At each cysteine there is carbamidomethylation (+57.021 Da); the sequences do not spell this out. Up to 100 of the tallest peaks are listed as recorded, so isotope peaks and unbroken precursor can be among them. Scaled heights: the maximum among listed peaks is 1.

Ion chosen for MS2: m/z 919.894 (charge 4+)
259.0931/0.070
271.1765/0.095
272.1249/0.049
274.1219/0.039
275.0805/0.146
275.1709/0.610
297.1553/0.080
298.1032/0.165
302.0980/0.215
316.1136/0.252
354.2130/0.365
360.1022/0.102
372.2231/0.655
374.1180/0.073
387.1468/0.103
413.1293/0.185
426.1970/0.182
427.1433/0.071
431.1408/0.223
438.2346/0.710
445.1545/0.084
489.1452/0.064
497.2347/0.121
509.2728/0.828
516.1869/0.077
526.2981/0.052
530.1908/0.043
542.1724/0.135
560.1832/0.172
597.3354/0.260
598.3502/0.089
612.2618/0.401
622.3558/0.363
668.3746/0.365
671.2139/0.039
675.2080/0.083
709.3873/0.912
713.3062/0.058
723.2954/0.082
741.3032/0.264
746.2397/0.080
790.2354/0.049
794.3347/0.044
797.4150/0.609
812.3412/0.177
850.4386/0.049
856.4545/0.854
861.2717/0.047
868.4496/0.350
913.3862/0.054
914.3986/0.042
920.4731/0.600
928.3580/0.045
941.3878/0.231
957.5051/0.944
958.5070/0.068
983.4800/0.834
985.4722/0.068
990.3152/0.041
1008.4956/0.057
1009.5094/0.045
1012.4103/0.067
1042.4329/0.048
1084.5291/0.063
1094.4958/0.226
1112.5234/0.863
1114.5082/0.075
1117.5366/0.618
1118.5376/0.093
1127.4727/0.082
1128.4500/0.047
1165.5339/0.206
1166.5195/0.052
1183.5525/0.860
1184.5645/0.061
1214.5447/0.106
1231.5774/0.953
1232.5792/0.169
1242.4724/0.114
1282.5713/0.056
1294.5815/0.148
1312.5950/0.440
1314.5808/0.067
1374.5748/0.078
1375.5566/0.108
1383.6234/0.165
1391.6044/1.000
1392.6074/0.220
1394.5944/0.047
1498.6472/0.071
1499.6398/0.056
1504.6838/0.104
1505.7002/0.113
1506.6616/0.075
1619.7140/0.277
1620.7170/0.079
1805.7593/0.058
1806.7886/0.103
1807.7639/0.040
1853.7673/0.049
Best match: KAATPGAAEADEAEADDEEGEDLCNCTFSLAYGAK
Probability: 99%
Alternative assignments: none close
Elemental formula: C151H230N40O63S2 | Calculated mass: 3675.5465 Da | Share of listed intensity explained: 81% | Bonds covered: 26 of 34 | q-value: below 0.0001 | Protein match: Elongation factor 3 (SMACR_03040, A0A8S8ZNZ7) | Residues: 416-450 | Order not shown by the fragments: K1-A3, P5-G6, D17-E19, G20-E21, G33-K35
What each peak is:
275.1709 y3
438.2346 y4
509.2728 y5
622.3558 y6
709.3873 y7
856.4545 y8
957.5051 y9
1117.5366 y10
1231.5774 y11
1391.6044 y12
1504.6838 y13
1619.7140 y14
1805.7593 y16
271.1765 b3
372.2231 b4
526.2981 b6
597.3354 b7
668.3746 b8
797.4150 b9
868.4496 b10
983.4800 b11
1112.5234 b12
1183.5525 b13
1312.5950 b14
1383.6234 b15
1498.6472 b16
1214.5447 y11-NH3
1374.5748 y12-NH3
354.2130 b4-H2O
850.4386 b10-H2O
1094.4958 b12-H2O
1165.5339 b13-H2O
1166.5195 b13-NH3
1294.5815 b14-H2O
1853.7673 b19-H2O
1084.5291 a12
259.0931 int. EE
272.1249 int. AAE
274.1219 int. LC
275.0805 int. CN
297.1553 int. PGAA
298.1032 int. EAD-H2O
302.0980 int. ADD
316.1136 int. EAD
360.1022 int. DDE
374.1180 int. DEE
426.1970 int. PGAAE
431.1408 int. EADD
445.1545 int. EADE
489.1452 int. DDEE
497.2347 int. PGAAEA
958.5070 y9+i
1118.5376 y10+i
1184.5645 b13+i
1232.5792 y11+i
1392.6074 y12+i
1499.6398 b16+i
1505.7002 y13+i
1620.7170 y14+i

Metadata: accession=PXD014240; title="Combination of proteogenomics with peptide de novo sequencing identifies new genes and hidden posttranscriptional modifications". The sample analysed here came from Sordaria macrospora. Experimental condition: strain: R19027 (wild type); genotype: wild type; genome: PRJNA391581; material: mycelium; time: 7 days; medium: BMM liquid medium; method: trypsin digestion, pH 8. Enzymatic digestion was performed using trypsin.